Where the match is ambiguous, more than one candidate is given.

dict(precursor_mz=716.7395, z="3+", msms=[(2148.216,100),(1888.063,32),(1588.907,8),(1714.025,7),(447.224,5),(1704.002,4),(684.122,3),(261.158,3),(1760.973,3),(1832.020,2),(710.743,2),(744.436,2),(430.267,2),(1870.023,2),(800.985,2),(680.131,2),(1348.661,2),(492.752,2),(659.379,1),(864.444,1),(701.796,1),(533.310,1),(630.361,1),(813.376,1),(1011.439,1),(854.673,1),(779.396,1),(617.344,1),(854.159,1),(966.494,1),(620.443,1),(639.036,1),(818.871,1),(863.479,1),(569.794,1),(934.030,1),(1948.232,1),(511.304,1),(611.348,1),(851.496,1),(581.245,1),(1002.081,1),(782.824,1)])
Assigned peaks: y7 at 863.479; y11^2 at 659.379; y13 at 1588.907; y14^2 at 851.496; y16 at 1888.063; b2 at 261.158; b4 at 447.224; y16-H2O at 1870.023; prec-H2O^3 at 710.743; prec at 2148.216
Putative IDs:
1. FIGELGK[+86.0368]LDLIHESILHK - toss-up, 40%
Precursor neutral mass: 2147.197 Da

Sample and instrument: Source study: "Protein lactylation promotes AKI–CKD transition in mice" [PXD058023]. The sample under study is from Mus musculus. Experimental condition: material: kidney. Protease: trypsin. Acquisition instrument: timsTOF Pro. Charge deconvolution was applied to those fragments whose charge was readable.